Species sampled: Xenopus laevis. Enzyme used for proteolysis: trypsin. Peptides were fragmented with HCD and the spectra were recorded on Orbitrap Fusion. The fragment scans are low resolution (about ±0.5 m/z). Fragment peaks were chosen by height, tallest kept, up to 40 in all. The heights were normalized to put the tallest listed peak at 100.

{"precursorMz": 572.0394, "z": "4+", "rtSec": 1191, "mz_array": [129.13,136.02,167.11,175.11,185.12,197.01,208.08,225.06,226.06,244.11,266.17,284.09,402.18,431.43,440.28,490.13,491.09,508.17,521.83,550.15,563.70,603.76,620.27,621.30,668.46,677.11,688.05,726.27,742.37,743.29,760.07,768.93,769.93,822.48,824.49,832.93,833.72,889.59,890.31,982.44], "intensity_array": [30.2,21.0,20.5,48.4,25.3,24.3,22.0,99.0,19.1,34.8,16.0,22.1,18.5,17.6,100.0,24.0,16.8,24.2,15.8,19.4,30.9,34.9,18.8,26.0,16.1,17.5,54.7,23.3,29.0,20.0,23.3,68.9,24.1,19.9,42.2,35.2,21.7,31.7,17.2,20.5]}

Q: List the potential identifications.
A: SHPSVIQSNESEEVRQFRR
How sure: high, 99%
Other contenders: none

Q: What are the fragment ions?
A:
ion	m/z
y1	175.11
y6^2+	431.43
y9^2+	603.76
y10^2+	668.46
y12^2+	768.93
y13^2+	832.93
y14^2+	889.59
y16^2+	982.44
y17^3+	688.05
b2	225.06
b5	508.17
b6	621.30
y12-H2O^2+	760.07
b5-H2O	490.13
a2	197.01

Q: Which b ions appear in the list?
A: b2, b5 and b6.

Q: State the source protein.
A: EF-hand domain-containing protein (capns2.S, A0A974H526), residues 54 to 72; it is shared, with other genes numbering 1.

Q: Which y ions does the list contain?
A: y1, y6, y9, y10, y12, y13, y14, y16 and y17.